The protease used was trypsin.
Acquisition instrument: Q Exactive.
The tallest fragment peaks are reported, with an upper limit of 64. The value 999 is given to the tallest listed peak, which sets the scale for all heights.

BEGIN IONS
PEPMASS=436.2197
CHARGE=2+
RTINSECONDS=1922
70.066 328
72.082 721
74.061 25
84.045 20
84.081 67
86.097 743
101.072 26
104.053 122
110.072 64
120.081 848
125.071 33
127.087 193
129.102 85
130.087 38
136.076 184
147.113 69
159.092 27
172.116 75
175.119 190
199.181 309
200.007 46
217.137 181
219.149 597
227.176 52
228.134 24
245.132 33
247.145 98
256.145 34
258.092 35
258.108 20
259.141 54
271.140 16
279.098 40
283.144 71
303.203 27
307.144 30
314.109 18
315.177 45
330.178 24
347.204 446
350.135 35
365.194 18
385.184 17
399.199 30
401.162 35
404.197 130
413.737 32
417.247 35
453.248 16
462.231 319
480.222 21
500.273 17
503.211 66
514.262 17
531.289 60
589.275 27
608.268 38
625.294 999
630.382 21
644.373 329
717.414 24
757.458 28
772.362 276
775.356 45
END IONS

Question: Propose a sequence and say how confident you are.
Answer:
  VFYDATR (confidence 99%)

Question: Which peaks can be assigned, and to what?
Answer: y5 625.294; imm(F) 120.081; imm(V) 72.082; a2 219.149; y3 347.204; y4 462.231; y6 772.362; y1 175.119; imm(Y) 136.076; b2 247.145; y2-NH3 259.141; internal-YD 279.098; y5-NH3 608.268; internal-YDA 350.135; imm(T) 74.061; y3-NH3 330.178
Probably mixed in: LILNNGVK, 2+, precursor 435.77. Ions: y1 147.113; b2 227.176; y3 303.203; y4 417.247; y5 531.289; y6 644.373; y7 757.458